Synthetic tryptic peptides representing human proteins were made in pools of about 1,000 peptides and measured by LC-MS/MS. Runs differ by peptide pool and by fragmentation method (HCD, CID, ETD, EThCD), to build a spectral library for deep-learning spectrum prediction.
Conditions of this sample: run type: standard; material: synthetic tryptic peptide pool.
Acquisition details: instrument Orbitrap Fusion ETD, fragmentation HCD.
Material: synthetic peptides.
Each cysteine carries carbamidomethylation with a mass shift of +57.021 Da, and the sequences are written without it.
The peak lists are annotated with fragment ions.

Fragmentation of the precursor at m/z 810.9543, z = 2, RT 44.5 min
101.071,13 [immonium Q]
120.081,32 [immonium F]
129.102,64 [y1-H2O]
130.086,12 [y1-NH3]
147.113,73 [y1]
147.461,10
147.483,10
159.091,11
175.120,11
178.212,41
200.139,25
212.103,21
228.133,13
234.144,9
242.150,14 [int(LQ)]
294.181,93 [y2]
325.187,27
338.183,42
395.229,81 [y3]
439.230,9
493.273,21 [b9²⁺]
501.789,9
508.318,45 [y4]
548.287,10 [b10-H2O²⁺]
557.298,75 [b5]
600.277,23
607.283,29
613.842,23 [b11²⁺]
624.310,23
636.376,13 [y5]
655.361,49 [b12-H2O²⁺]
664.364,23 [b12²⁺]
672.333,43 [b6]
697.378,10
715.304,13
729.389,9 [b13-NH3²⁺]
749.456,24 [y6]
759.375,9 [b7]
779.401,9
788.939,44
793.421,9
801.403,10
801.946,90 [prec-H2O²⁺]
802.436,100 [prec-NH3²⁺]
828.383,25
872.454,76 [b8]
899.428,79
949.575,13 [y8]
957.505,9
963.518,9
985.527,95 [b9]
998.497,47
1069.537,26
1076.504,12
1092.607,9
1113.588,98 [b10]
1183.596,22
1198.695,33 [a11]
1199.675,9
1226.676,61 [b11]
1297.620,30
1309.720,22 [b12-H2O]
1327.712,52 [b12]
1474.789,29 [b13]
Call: TGIREDSILQLTFK (secure)
Modifications: none; Error: +3.6 ppm; Neutral mass: 1619.894 Da